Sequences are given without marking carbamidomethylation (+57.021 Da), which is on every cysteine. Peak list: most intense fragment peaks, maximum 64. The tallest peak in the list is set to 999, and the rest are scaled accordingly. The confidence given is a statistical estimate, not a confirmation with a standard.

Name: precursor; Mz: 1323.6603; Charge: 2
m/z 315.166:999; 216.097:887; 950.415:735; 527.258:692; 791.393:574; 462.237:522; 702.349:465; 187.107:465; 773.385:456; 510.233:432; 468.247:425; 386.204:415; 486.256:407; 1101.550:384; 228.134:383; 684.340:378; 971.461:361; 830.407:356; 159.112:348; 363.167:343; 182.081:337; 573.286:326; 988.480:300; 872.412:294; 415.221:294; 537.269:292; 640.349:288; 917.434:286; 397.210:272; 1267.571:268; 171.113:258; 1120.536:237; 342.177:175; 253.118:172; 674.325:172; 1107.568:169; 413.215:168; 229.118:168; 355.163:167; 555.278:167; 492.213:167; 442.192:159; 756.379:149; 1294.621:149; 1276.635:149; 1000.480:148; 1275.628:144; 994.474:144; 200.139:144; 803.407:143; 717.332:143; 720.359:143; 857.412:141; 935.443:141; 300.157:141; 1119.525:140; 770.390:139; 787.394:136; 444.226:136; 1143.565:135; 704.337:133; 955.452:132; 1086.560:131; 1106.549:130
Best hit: SVIDASFAGSTTGVINANNLFSQVAY
Conf.: probable
Mods: none; Theoretical neutral mass: 2645.2973 Da; Mass error: +3.3 ppm; Protein match: Major outer membrane protein (Bd0427, Q6MQN4); Location: 324-349; Observed mass: 2645.306 Da; Termini: one end was not made by the enzyme
Assigned peaks: 315.166 (internal SQV), 216.097 (internal AGS), 791.393 (b8), 462.237 (y4-H2O), 702.349 (b7-H2O), 187.107 (b2), 773.385 (b8-H2O), 468.247 (b5-H2O), 386.204 (internal SQVA), 486.256 (b5), 830.407 (b9-H2O), 159.112 (a2), 363.167 (internal FSQ), 182.081 (y1), 573.286 (b6), 415.221 (b4), 917.434 (b10-H2O), 397.210 (b4-H2O), 342.177 (internal NNL), 253.118 (y2), 413.215 (internal INAN), 555.278 (b6-H2O), 1276.635 (b14-H2O 13C), 1275.628 (b14-H2O), 720.359 (b7), 935.443 (b10), 300.157 (internal IDA), 1119.525 (b12-H2O)

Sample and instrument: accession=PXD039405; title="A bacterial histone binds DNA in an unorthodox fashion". Recorded for this sample: organism: Bdellovibrio bacteriovorus; material: cells; extract: whole cell extract; method: Q Exactive, HCD, 120 min gradient. The digest was prepared with trypsin. Precursors were fragmented using HCD.